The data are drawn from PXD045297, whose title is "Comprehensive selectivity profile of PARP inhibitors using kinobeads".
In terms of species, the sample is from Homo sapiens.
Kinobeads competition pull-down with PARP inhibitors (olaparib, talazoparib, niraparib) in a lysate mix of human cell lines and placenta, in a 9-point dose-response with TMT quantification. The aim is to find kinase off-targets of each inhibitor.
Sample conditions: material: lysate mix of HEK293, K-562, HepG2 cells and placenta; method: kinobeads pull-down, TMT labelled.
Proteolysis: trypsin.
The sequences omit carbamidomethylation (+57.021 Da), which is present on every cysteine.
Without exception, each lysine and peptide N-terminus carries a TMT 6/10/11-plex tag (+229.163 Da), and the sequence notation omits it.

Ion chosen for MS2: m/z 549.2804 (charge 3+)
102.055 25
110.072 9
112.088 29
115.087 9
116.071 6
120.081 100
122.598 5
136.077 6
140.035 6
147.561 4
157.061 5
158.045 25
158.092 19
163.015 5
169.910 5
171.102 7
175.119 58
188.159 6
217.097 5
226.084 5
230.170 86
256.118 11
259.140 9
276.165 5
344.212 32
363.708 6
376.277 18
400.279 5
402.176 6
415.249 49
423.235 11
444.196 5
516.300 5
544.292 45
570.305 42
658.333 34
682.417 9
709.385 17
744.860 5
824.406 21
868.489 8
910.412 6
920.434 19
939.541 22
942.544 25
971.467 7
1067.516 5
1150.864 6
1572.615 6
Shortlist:
#1 NAENFDRFFTR (0.99)
Formula: C71[13C]4H109N20[15N]O21; Calculated mass: 1644.8211 Da; Precursor error: -1.1 ppm; Matched intensity: 72%; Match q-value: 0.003; Protein: Isoform Beta-II of Protein kinase C beta type (PRKCB, P05771-2); Neutral mass: 1644.819 Da; Residues whose order the peaks leave open: F5-D6
Identified fragments:
102.055 25 imm(E)
110.072 9 unassigned
112.088 29 imm(R-NH3)
115.087 9 unassigned
116.071 6 unassigned
120.081 100 imm(F)
122.598 5 unassigned
136.077 6 unassigned
140.035 6 unassigned
147.561 4 unassigned
157.061 5 unassigned
158.045 25 unassigned
158.092 19 y1-NH3+
163.015 5 unassigned
169.910 5 unassigned
171.102 7 unassigned
175.119 58 y1+
188.159 6 unassigned
217.097 5 unassigned
226.084 5 unassigned
230.170 86 tag ion
256.118 11 unassigned
259.140 9 y2-NH3+
276.165 5 y2+
344.212 32 b1+
363.708 6 y5++
376.277 18 unassigned
400.279 5 unassigned
402.176 6 unassigned
415.249 49 b2+
423.235 11 y3+
444.196 5 unassigned
516.300 5 a3+
544.292 45 b3+
570.305 42 y4+
658.333 34 b4+
682.417 9 unassigned
709.385 17 y5-NH3+
744.860 5 unassigned
824.406 21 y6-NH3+
868.489 8 unassigned
910.412 6 unassigned
920.434 19 b6+
939.541 22 unassigned
942.544 25 unassigned
971.467 7 y7-NH3+
1067.516 5 unassigned
1150.864 6 unassigned
1572.615 6 unassigned